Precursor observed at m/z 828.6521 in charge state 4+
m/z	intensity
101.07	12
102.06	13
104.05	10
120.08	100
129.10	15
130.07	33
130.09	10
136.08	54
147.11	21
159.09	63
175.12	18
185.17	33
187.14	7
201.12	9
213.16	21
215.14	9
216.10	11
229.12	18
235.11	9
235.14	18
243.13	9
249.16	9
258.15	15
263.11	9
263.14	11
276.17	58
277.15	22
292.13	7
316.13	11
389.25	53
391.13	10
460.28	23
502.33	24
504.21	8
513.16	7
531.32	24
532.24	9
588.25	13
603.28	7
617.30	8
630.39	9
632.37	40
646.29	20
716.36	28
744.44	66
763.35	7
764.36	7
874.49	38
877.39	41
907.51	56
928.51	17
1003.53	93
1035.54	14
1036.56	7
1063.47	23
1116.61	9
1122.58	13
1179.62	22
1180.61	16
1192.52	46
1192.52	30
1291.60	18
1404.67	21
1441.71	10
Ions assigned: {"101.07": "a1", "102.06": "Imm-E", "104.05": "Imm-M", "120.08": "Imm-F", "129.10": "y1-H2O", "130.09": "y1-NH3", "136.08": "Imm-Y", "147.11": "y1", "159.09": "Imm-W", "185.17": "VL-CO internal", "187.14": "LT-CO internal", "201.12": "EV-CO internal", "213.16": "VL internal", "215.14": "LT internal", "229.12": "EV internal", "235.14": "YV-CO internal", "243.13": "IE internal", "249.16": "LY-CO internal", "258.15": "y2-H2O", "263.14": "YV internal", "277.15": "LY internal", "316.13": "WE internal", "460.28": "y4", "531.32": "y5", "532.24": "b8 2+", "588.25": "b9-NH3 2+", "632.37": "y6", "646.29": "b10 2+", "763.35": "b6", "874.49": "y8", "877.39": "b7", "1003.53": "y9", "1063.47": "b8", "1116.61": "y10", "1192.52": "b9", "1291.60": "b10", "1404.67": "b11"}
Proposed sequence: QRFEAMNWEVLYVEDGNNIEELTAAIEK 90%
Modifications: none; Elemental formula: C146H223N37O49S; Calculated mass: 3310.5816 Da; Backbone bonds with an ion: 13 of 27; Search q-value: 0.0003; Stretches of unproven order: Q1-M6, Y12-N18, E21-L22, A25-E27

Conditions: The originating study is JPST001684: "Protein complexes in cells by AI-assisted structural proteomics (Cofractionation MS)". The sample was obtained from Bacillus subtilis subsp. subtilis str. 168. Conditions of this sample: strain: 168. Digestion protease: trypsin. Run on Q Exactive.